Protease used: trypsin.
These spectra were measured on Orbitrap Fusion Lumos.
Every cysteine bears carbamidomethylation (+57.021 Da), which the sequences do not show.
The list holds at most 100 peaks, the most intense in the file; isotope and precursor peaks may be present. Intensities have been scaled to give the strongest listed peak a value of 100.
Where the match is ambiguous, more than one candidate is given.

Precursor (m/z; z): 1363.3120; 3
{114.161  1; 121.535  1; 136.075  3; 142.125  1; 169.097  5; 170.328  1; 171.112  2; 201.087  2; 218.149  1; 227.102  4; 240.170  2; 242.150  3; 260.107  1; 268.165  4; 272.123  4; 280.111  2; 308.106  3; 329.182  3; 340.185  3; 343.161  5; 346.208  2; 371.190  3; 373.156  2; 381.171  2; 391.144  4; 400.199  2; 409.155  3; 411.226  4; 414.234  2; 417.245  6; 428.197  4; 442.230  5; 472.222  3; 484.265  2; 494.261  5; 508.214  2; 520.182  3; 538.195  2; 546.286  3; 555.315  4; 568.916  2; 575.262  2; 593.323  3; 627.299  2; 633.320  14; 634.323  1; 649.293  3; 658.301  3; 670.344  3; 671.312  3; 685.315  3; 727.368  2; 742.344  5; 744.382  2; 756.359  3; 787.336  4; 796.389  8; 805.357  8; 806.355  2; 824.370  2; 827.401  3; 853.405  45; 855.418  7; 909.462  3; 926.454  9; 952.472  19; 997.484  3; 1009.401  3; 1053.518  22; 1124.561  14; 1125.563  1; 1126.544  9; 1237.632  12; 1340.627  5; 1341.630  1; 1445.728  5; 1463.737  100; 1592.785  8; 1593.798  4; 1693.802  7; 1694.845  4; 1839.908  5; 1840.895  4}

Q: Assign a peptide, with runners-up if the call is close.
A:
  VAAEAIDGQAAEVDYIGM(ox)PAVCFTEPELATVGYSEAQAK (prob. 99%)

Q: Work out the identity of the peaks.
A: 136.075 (imm. Y) | 169.097 (int. PA) | 171.112 (b2) | 201.087 (int. AE) | 218.149 (y2) | 227.102 (int. EP) | 242.150 (b3) | 260.107 (int. VC) | 268.165 (int. PAV) | 272.123 (int. AAE) | 280.111 (int. CF-CO) | 308.106 (int. CF) | 329.182 (y3-NH3) | 340.185 (int. PEL) | 343.161 (int. AAEA) | 346.208 (y3) | 371.190 (b4) | 373.156 (int. GM(ox)PA) | 391.144 (int. CFT-H2O) | 409.155 (int. CFT) | 411.226 (int. PELA) | 414.234 (a5) | 417.245 (y4) | 428.197 (int. PAVC) | 442.230 (b5) | 538.195 (int. CFTE) | 546.286 (y5) | 555.315 (b6) | 575.262 (int. PAVCF) | 633.320 (y6) | 634.323 (y6 13C) | 670.344 (b7) | 727.368 (b8) | 796.389 (y7) | 853.405 (y8) | 855.418 (b9) | 926.454 (b10) | 952.472 (y9) | 997.484 (b11) | 1053.518 (y10) | 1124.561 (y11) | 1125.563 (y11 13C) | 1126.544 (b12) | 1237.632 (y12) | 1340.627 (b14) | 1341.630 (b14 13C) | 1445.728 (y14-H2O) | 1463.737 (y14) | 1592.785 (y15) | 1593.798 (y15 13C) | 1693.802 (y16)

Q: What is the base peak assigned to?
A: Ion y14 is the peak at m/z 1463.737: the last 14 residues (PELATVGYSEAQAK), charge 1+.

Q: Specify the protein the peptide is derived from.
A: Dihydrolipoyl dehydrogenase (pdhD, P0A0E8), residues 331 to 369; the same sequence is also encoded elsewhere (other genes: 3).

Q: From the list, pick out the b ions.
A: b2, b3, b4, b5, b6, b7, b8, b9, b10, b11, b12 and b14.

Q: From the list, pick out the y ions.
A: y2, y3, y4, y5, y6, y7, y8, y9, y10, y11, y12, y14, y15 and y16.